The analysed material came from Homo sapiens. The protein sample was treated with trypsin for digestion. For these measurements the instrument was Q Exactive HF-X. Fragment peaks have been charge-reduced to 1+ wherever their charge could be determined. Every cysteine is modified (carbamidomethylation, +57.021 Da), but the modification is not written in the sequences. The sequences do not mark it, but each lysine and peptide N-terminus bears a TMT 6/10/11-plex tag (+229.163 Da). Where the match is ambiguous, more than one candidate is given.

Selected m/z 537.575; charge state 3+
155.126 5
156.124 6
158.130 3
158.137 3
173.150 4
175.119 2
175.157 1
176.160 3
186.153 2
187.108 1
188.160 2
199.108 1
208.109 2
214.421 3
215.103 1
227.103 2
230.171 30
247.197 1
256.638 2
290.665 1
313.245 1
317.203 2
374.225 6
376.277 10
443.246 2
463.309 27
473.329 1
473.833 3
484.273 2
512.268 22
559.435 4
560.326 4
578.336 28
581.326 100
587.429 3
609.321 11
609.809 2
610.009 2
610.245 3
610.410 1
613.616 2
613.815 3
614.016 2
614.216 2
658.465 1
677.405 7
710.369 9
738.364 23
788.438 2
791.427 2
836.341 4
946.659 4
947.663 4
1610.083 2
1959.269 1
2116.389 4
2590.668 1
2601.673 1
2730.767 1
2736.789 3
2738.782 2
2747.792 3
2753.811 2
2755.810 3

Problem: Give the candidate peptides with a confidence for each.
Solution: SGS(+79.97)S(+79.97)PEVDSK [very high]

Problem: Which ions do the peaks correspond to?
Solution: 376.28 y1 | 463.31 y2 | 578.34 y3 | 677.41 y4 | 317.20 b1 | 374.23 b2 | 560.33 y3-18 | 788.44 y5-18 | 443.25 b3-98 | 610.25 b4-98 | 836.34 b6-98 | 230.17 tag ion

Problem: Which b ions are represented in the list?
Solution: b1 and b2.

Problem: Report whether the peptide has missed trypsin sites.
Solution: There are none.